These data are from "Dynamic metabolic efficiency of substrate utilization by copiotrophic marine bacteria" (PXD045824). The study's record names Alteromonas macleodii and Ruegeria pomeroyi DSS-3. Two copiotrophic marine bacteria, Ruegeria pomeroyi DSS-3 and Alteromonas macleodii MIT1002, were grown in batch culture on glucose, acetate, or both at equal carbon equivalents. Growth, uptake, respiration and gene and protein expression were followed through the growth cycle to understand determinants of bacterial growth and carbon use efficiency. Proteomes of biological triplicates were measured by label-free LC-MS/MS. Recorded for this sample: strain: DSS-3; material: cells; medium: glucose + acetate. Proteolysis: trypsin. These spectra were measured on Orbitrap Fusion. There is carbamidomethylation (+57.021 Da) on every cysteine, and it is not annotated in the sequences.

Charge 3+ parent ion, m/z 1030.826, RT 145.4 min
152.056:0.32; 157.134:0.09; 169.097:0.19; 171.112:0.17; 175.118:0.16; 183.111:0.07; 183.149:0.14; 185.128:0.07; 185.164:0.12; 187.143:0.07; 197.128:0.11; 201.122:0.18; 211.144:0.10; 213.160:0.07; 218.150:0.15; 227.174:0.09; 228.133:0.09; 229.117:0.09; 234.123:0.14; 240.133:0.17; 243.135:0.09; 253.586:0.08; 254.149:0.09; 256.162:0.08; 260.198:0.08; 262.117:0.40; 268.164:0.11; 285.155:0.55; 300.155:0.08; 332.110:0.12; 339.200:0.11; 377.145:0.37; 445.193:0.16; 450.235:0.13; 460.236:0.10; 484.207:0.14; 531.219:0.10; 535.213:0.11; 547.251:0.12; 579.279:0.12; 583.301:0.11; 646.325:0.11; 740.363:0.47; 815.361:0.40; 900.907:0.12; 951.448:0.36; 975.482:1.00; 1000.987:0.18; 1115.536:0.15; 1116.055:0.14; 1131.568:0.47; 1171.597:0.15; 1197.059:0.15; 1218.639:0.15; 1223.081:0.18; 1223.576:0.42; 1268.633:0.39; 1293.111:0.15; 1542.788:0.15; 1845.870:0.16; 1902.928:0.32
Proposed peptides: {"GLNFDVSEDLVGGAAYDVHGVPLADETMAK": 0.90}
Modifications: none | Molecular formula: C135H208N34O47S | Calculated mass: 3089.4652 Da | Explained intensity: 47% | Bonds covered: 12 of 29 | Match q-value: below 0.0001 | From protein: 3-isopropylmalate dehydrogenase (leuB, Q5LWZ5) | Position in protein: 34-63 | Precursor neutral mass: 3089.456 Da | Order taken from the database: G1-L2, F4-D5, S7-L10, G12-V18, G20-V21, P22-D25, T27-M28, A29-K30
Fragment matches:
218.150 → y2 +AK
450.235 → y4 +TM
579.279 → y5 +E
975.482 → y9
1131.568 → y11 +GV
1268.633 → y12 +H
951.448 → y19++
1000.987 → y20++ +V
1223.081 → y24++
171.112 → b2 +GL
285.155 → b3 +N
547.251 → b5 +FD
646.325 → b6 +V
201.122 → y2-NH3
254.149 → int(GVP)
300.155 → int(LAD)
332.110 → int(SED)
377.145 → int(NFD)
445.193 → int(SEDL)
1223.576 → y24++ iso1